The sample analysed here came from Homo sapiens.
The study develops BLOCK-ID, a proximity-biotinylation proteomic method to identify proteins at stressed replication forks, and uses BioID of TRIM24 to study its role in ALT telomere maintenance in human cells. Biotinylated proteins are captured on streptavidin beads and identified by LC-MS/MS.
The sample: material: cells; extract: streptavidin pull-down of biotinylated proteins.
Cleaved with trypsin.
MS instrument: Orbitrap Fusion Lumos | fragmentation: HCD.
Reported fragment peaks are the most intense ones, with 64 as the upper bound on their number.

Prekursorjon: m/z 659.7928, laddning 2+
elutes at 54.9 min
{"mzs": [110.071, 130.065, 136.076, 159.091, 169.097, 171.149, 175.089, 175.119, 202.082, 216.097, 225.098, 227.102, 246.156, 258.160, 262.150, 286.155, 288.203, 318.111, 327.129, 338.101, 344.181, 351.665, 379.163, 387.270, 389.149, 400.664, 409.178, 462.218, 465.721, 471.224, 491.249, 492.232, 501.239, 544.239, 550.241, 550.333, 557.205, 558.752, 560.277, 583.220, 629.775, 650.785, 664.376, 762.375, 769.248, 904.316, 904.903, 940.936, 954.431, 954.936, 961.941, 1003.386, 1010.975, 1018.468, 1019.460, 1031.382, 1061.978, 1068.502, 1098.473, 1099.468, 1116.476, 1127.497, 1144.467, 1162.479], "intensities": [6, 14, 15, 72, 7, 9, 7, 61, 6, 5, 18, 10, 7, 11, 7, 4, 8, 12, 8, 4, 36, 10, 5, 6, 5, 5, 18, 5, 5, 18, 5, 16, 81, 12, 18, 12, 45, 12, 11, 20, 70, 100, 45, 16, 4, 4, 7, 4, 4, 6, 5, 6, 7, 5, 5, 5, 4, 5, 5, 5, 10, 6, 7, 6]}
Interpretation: MADALDNYVIR with a calcium ion in place of two protons (+37.947 Da); the site is not settled
Certainty: probable
Measured neutral mass: 1317.571 Da
Marked peaks: {"175.119": "y1", "288.203": "y2", "387.270": "y3", "550.333": "y4", "664.376": "y5", "409.178": "y6++", "465.721": "y7++", "501.239": "y8++", "558.752": "y9++", "318.111": "b3", "389.149": "b4", "769.248": "b7", "1031.382": "b9", "1144.467": "b10", "400.664": "y6-NH3++", "492.232": "y8-H2O++", "1099.468": "y9-NH3", "550.241": "y9-NH3++", "175.089": "a2", "1003.386": "a9", "650.785": "precursor-H2O++", "338.101": "int ALD(+37.95)", "136.076": "Y immonium"}